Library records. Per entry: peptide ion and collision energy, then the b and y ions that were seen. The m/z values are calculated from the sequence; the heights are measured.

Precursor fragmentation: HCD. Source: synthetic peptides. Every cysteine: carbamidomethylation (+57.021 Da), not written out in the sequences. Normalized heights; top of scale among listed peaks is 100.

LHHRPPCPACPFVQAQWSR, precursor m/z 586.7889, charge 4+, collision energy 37
175.12: 39 y1+
251.15: 83 b2+
262.15: 11 y2+
388.21: 13 b3+
448.23: 28 y3+
449.73: 30 b7++
498.25: 7 b8++
533.77: 55 b9++
544.31: 25 b4+
576.29: 31 y4+
613.79: 100 b10++
647.33: 69 y5+
735.85: 12 b12++
744.35: 6 y18+++
775.38: 88 y6+
785.38: 7 b13++
874.45: 30 y7+
898.45: 5 b7+
1066.54: 7 b9+

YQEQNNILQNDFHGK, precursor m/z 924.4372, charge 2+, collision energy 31
147.11: 2 y1+
204.13: 27 y2+
292.13: 83 b2+
341.19: 53 y3+
421.17: 27 b3+
488.26: 35 y4+
549.23: 7 b4+
603.29: 21 y5+
650.33: 2 y11++
663.27: 5 b5+
717.33: 47 y6+
777.32: 7 b6+
778.88: 4 y13++
842.91: 2 y14++
845.39: 45 y7+
890.40: 10 b7+
958.47: 100 y8+
1003.48: 2 b8+
1071.56: 24 y9+
1185.60: 22 y10+
1299.64: 27 y11+
1427.70: 7 y12+
1556.75: 20 y13+

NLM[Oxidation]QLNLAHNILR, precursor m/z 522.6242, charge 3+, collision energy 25
175.12: 2 y1+
228.13: 17 b2+
326.70: 4 y5++
362.22: 2 y6++
375.17: 7 b3+
418.76: 3 y7++
475.78: 11 y8++
503.23: 2 b4+
515.33: 4 y4+
532.32: 16 y9++
596.35: 33 y10++
616.31: 2 b5+
652.39: 7 y5+
669.87: 100 y11++
723.43: 4 y6+
726.41: 3 y12++
730.36: 1 b6+
836.51: 1 y7+
950.55: 3 y8+
1063.64: 1 y9+

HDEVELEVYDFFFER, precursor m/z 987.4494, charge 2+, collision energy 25
253.09: 100 b2+
382.14: 67 b3+
481.20: 67 b4+
610.25: 100 b5+
723.33: 67 b6+
745.37: 67 y5+
852.37: 67 b7+
951.44: 67 b8+
1023.46: 100 y7+
1122.53: 67 y8+
1229.53: 33 b10+
1251.57: 67 y9+
1364.65: 33 y10+
1493.69: 67 y11+

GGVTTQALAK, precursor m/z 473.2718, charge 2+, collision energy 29
115.05: 4 b2+
147.11: 10 y1+
214.12: 23 b3+
218.15: 17 y2+
315.17: 14 b4+
316.19: 1 y6++
331.23: 10 y3+
366.72: 6 y7++
402.27: 15 y4+
530.33: 18 y5+
631.38: 52 y6+
732.43: 100 y7+
831.49: 3 y8+

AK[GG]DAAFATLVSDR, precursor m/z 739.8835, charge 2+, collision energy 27
175.12: 13 y1+
290.15: 2 y2+
314.18: 27 b2+
377.18: 27 y3+
429.21: 27 b3+
476.25: 16 y4+
500.25: 16 b4+
571.28: 22 b5+
589.33: 14 y5+
690.38: 28 y6+
704.36: 17 y12++
718.35: 18 b6+
761.42: 48 y7+
789.39: 11 b7+
890.44: 6 b8+
908.48: 64 y8+
979.52: 48 y9+
1003.52: 5 b9+
1050.56: 38 y10+
1102.59: 8 b10+
1165.58: 100 y11+
1304.65: 1 b12+

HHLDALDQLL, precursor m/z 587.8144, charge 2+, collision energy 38
132.10: 15 y1+
245.19: 17 y2+
275.13: 65 b2+
287.64: 15 b5++
344.18: 5 b6++
388.21: 15 b3+
401.70: 37 b7++
465.73: 1 b8++
503.24: 30 b4+
574.27: 100 b5+
687.36: 46 b6+
802.38: 55 b7+
930.44: 34 b8+
1043.53: 1 b9+